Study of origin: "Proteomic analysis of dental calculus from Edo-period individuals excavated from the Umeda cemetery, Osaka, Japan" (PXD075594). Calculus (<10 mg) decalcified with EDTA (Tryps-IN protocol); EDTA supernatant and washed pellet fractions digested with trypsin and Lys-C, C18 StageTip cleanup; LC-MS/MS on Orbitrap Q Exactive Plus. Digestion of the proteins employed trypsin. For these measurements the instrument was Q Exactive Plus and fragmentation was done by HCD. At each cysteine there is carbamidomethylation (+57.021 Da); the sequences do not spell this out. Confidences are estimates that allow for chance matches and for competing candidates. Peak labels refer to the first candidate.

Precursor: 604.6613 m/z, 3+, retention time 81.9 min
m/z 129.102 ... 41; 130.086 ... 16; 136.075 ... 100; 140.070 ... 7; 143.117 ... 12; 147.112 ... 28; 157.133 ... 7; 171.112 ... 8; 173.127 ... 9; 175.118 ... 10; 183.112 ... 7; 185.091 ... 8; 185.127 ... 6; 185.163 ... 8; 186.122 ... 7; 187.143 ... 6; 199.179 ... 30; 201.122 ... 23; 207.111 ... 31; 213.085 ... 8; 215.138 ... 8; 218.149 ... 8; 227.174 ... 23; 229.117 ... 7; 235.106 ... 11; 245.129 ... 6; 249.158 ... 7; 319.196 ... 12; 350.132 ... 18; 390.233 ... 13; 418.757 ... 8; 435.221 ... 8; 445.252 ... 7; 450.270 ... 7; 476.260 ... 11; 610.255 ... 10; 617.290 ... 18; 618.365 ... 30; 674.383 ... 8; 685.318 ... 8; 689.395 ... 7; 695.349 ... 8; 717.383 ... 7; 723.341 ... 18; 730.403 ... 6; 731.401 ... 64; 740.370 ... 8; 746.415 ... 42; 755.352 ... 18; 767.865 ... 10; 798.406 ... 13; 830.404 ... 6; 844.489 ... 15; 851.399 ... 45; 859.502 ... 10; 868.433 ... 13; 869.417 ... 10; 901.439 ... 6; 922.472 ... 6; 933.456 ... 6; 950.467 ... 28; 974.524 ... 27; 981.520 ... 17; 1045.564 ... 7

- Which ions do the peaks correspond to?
  147.11  y1
218.15  y2
319.20  y3
390.23  y4
674.38  y7
731.40  y8
844.49  y9
869.42  b7
129.10  y1-H2O
130.09  y1-NH3
201.12  y2-NH3
213.09  b2-H2O
610.26  b5-H2O
723.34  b6-H2O
851.40  b7-H2O
950.47  b8-H2O
143.12  IG-CO internal
157.13  IA-CO internal
171.11  IG internal
185.13  IA internal
476.26  PHIQ internal
136.08  imm Y

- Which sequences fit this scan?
  ETYPHIQVIGGNIATAK (confidence 0.99)
Probable second peptide in the scan: YADLGAPAFGVK, charge 2, m/z 604.82; its peaks: b2 235.11, b3 350.13, y4 450.27, y7 689.40, y8 746.42, y9 859.50, y10 974.52, y11 1045.56